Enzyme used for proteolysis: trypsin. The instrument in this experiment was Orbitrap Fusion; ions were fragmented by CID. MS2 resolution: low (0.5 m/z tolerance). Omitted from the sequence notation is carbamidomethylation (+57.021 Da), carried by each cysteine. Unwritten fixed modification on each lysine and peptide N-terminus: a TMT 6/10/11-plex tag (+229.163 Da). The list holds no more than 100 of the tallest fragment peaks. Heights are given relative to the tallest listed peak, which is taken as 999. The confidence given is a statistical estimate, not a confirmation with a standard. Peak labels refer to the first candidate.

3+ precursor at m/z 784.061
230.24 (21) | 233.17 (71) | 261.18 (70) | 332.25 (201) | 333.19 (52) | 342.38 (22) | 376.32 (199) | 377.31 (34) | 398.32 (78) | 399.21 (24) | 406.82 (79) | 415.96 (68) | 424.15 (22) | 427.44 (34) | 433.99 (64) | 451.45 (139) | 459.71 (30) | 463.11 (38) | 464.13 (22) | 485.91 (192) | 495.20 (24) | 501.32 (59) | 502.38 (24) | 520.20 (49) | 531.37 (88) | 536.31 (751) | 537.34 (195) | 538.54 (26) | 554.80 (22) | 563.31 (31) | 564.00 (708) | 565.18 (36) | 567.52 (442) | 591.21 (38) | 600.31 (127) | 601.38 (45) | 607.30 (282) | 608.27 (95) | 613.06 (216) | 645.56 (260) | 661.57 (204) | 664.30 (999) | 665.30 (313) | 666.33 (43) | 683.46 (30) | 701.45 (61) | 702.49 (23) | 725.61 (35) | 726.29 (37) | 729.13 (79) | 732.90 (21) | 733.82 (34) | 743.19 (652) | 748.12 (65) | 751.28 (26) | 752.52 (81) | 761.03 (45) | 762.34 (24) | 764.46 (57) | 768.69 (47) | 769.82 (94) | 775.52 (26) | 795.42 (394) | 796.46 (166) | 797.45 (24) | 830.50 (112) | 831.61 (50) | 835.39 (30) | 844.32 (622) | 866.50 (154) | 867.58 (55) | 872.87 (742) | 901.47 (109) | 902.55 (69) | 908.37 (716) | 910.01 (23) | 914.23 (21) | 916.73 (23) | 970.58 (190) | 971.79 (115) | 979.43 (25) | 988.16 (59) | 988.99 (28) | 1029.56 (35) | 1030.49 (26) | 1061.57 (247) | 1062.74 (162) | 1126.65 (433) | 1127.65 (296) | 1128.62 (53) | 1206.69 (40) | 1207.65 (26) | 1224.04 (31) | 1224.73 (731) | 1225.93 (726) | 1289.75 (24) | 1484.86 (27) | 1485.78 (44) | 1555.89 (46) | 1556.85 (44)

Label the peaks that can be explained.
{"y1": 376.32, "y1 isotope": 377.31, "b7++": 451.45, "b3": 501.32, "b3 isotope": 502.38, "b8++": 531.37, "y2": 536.31, "y2 isotope": 537.34, "y8++": 564.00, "b4": 600.31, "b4 isotope": 601.38, "y3": 607.30, "y3 isotope": 608.27, "b9++": 613.06, "y9++": 645.56, "b10++": 661.57, "y4": 664.30, "y4 isotope": 665.30, "b5-H2O": 683.46, "b5": 701.45, "b5 isotope": 702.49, "b11++": 743.19, "y11-NH3++": 752.52, "y11++": 761.03, "y5": 795.42, "y5 isotope": 796.46, "b6": 830.50, "b6 isotope": 831.61, "b13++": 844.32, "y6": 866.50, "y6 isotope": 867.58, "b14++": 872.87, "b7": 901.47, "b7 isotope": 902.55, "b15++": 908.37, "b16++": 988.16, "y7": 1029.56, "y7 isotope": 1030.49, "b8": 1061.57, "b8 isotope": 1062.74, "y8": 1126.65, "y8 isotope": 1127.65, "b9": 1224.73, "y9": 1289.75, "b11": 1484.86, "b12": 1555.89, "b12 isotope": 1556.85}

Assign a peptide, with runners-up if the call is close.
TGIVTEACYPYAMGACK (prob. 99%)

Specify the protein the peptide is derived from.
Cathepsin B (PAPYR_4851, A0ABQ8UJB0), residues 157 to 173.

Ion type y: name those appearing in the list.
y1, y2, y3, y4, y5, y6, y7, y8, y9 and y11.